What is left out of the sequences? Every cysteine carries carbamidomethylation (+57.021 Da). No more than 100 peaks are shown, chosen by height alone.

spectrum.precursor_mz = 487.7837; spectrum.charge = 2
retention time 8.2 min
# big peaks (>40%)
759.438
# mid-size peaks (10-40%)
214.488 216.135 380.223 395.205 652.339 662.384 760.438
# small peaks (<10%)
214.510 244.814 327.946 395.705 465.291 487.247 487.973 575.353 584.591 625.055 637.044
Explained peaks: 575.353 -> y4+, 662.384 -> y5+ +S, 759.438 -> y6+ +P, 380.223 -> y6++, 216.135 -> b2+ +SK, 760.438 -> y6+ isotope
Sequence: SKPSSK(lac)LR (speculative)

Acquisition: The biological source of the sample is Homo sapiens. HepG2 cell lysates were digested in solution with trypsin. Peptides were enriched with pan anti-Kla or pan anti-Kac antibody beads in NETN buffer, eluted with 0.1% TFA, and analysed label-free on a Q Exactive HF. Conditions of this sample: strain: HepG2; material: cells; health: hepatoblastoma; genotype: wild type; extract: lysine lactylation peptide enrichment (pan anti-Kla). The proteins were cleaved with trypsin. Mass spectrometer Q Exactive HF, fragmentation HCD.